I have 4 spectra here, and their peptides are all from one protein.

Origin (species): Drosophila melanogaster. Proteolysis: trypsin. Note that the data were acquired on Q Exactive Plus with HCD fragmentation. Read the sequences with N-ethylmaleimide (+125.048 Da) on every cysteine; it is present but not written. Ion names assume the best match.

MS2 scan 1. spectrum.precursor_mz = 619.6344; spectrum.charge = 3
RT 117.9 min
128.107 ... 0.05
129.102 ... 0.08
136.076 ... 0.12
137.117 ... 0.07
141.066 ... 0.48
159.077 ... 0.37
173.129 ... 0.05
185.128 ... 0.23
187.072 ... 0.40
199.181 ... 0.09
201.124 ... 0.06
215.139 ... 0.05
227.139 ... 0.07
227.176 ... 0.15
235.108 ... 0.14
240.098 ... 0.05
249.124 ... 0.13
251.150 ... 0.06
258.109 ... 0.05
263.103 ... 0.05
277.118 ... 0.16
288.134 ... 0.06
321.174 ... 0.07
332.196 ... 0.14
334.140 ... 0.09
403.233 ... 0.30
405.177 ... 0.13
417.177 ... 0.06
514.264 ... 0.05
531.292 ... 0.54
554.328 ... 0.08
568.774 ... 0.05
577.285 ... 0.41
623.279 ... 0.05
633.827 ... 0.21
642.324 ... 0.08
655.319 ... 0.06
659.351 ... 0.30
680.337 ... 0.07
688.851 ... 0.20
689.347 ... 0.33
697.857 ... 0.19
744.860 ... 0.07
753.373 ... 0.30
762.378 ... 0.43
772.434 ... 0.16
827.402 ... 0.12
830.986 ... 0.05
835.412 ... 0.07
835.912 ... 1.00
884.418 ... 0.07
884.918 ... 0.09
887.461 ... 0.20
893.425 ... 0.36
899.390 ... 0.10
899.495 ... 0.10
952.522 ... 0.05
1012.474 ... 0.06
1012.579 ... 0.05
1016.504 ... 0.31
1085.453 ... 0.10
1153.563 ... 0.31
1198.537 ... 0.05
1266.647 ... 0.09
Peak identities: 185.13 y1 +R[Label:13C(6)15N(4)], 332.20 y2 +F, 403.23 y3 +A, 531.29 y4 +Q, 659.35 y5 +Q, 772.43 y6 +L, 887.46 y7 +D, 1016.50 y8 +E, 1153.56 y9 +H, 577.29 y9 2+, 1266.65 y10 +L, 633.83 y10 2+, 697.86 y11 2+ +Q, 762.38 y12 2+ +E, 835.91 y13 2+ +F, 893.43 y14 2+ +D, 187.07 b2 +AD, 334.14 b3 +F, 1085.45 b9, 1198.54 b10 +L, 514.26 y4-NH3, 642.32 y5-NH3, 568.77 y9-NH3 2+, 688.85 y11-H2O 2+, 689.35 y11-NH3 2+, 753.37 y12-H2O 2+, 827.40 y13-NH3 2+, 884.42 y14-H2O 2+, 884.92 y14-NH3 2+, 159.08 a2, 235.11 internal DF-CO, 240.10 internal EQ-H2O, 249.12 internal FE-CO, 251.15 internal LH, 258.11 internal EQ, 263.10 internal DF, 277.12 internal FE, 405.18 internal FEQ
Call: ADFEQLHEDLQQAFR[Label:13C(6)15N(4)]
Match confidence: very strong

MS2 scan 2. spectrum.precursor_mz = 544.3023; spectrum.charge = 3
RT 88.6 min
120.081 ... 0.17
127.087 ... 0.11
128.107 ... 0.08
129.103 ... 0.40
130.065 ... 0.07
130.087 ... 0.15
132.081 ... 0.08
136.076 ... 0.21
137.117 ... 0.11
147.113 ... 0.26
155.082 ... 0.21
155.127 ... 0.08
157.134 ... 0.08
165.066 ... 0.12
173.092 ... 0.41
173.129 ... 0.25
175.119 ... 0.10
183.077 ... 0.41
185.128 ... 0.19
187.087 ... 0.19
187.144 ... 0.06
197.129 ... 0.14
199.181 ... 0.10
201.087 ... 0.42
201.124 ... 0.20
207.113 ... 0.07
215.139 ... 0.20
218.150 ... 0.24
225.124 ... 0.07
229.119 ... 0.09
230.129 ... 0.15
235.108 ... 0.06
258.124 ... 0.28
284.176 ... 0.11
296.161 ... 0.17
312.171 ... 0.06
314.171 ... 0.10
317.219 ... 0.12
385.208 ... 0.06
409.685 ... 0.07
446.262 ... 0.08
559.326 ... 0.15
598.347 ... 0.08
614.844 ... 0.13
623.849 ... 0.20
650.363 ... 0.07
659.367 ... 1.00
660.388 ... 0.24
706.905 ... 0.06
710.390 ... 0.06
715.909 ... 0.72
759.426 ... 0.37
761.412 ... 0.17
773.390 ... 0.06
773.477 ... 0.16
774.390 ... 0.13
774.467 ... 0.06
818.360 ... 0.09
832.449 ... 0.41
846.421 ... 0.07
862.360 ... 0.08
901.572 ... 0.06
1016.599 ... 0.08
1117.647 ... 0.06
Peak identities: 147.11 y1 +K, 218.15 y2 +A, 317.22 y3 +V, 446.26 y4 +E, 660.39 y6 +TL, 773.48 y7 +I, 901.57 y8 +K, 1016.60 y9 +D, 1117.65 y10 +T, 559.33 y10 2+, 623.85 y11 2+ +E, 659.37 y12 2+ +A, 715.91 y13 2+ +L, 759.43 y14 2+ +S, 201.09 b2 +[Acetyl]-AS, 314.17 b3 +L, 385.21 b4 +A, 129.10 y1-H2O, 130.09 y1-NH3, 201.12 y2-NH3, 614.84 y11-H2O 2+, 650.36 y12-H2O 2+, 706.91 y13-H2O 2+, 183.08 b2-H2O, 296.16 b3-H2O, 173.09 a2, 157.13 internal LA-CO, 185.13 internal LA, 187.14 internal IT-CO, 197.13 internal IT-H2O, 215.14 internal IT, 229.12 internal EV
Call: [Acetyl]-ASLAETDKITLEVAK
Match confidence: strong

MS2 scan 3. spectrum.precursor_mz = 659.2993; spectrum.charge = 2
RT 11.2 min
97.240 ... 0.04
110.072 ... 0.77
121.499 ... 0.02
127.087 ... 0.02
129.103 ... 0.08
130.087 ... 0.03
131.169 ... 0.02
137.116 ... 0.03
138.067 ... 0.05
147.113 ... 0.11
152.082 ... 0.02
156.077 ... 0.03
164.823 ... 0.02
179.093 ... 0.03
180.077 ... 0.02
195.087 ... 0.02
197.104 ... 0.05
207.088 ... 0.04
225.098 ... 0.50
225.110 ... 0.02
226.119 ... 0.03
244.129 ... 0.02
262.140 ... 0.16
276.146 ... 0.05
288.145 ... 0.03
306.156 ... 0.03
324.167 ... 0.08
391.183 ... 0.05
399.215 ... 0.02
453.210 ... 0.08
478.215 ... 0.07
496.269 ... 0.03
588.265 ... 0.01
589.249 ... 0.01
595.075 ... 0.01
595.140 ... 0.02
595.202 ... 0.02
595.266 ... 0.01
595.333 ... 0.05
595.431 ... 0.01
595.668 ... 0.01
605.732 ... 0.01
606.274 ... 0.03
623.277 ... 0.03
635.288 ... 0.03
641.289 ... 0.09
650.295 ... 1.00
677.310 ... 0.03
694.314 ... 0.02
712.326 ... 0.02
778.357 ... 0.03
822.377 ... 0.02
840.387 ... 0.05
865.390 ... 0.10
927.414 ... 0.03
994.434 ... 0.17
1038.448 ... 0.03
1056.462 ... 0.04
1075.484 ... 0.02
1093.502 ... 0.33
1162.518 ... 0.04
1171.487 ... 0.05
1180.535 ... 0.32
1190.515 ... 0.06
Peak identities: 147.11 y1 +K, 262.14 y2 +N[Deamidated], 391.18 y3 +E, 478.22 y4 +S, 606.27 y5 +Q, 677.31 y6 +A, 778.36 y7 +T, 865.39 y8 +S, 994.43 y9 +E, 1093.50 y10 +V, 1180.54 y11 +S, 225.10 b2 +HS, 324.17 b3 +V, 453.21 b4 +E, 641.29 b6 +ST, 712.33 b7 +A, 840.39 b8 +Q, 927.41 b9 +S, 1056.46 b10 +E, 1171.49 b11 +N[Deamidated], 129.10 y1-H2O, 130.09 y1-NH3, 244.13 y2-H2O, 588.27 y5-H2O, 589.25 y5-NH3, 1075.48 y10-H2O, 1162.52 y11-H2O, 207.09 b2-H2O, 306.16 b3-H2O, 623.28 b6-H2O, 694.31 b7-H2O, 822.38 b8-H2O, 1038.45 b10-H2O, 197.10 a2, 650.30 parent-H2O 2+, 110.07 immonium H
Call: HSVESTAQSEN[Deamidated]K
Match confidence: very strong

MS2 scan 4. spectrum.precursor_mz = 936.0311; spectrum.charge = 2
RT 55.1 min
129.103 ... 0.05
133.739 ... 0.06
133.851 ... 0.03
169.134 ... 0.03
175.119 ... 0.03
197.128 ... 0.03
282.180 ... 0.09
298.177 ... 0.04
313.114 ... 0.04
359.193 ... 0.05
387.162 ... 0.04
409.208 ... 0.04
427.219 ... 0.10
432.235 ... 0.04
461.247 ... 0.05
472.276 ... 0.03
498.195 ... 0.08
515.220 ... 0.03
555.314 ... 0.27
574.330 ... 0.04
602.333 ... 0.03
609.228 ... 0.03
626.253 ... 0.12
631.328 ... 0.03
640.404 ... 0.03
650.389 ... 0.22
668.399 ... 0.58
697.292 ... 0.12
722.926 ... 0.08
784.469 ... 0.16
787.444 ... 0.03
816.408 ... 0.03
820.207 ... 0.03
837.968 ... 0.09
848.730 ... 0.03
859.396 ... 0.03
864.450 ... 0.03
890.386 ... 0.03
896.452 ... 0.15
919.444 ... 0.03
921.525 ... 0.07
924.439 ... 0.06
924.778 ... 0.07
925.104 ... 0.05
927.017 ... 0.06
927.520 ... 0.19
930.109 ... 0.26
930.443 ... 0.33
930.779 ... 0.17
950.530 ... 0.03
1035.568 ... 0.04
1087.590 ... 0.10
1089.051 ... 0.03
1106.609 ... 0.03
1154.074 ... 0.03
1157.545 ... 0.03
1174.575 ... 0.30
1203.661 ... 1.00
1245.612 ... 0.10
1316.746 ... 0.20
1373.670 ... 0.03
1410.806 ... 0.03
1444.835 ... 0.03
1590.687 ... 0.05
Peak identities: 175.12 y1 +R, 461.25 y4 +TGQ, 574.33 y5 +L, 784.47 y7 +PL, 921.53 y8 +H, 1035.57 y9 +N, 1106.61 y10 +A, 1203.66 y11 +P, 602.33 y11 2+, 1316.75 y12 +L, 1444.84 y13 +K, 722.93 y13 2+, 787.44 y14 2+ +E, 837.97 y15 2+ +T, 197.13 b2 +PV, 298.18 b3 +T, 427.22 b4 +E, 555.31 b5 +K, 668.40 b6 +L, 950.53 b9 +PAN, 1087.59 b10 +H, 1410.81 b13 +PLL, 409.21 b4-H2O, 650.39 b6-H2O, 169.13 a2, 640.40 a6, 927.02 parent-H2O 2+, 927.52 parent-NH3 2+, 282.18 internal LPA, 359.19 internal TEK, 472.28 internal TEKL
Call: PVTEKLPANHPLLTGQR
Match confidence: very strong

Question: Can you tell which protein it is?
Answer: V-type proton ATPase catalytic subunit A isoform 2 (Vha68-2, Q27331).

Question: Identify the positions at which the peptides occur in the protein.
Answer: PVTEKLPANHPLLTGQR (213-229), ASLAETDKITLEVAK (496-510), HSVESTAQSENK (550-561), ADFEQLHEDLQQAFR (596-610).

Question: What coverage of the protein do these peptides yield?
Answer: The peptides include 59 of the 614 residues of the protein (10%).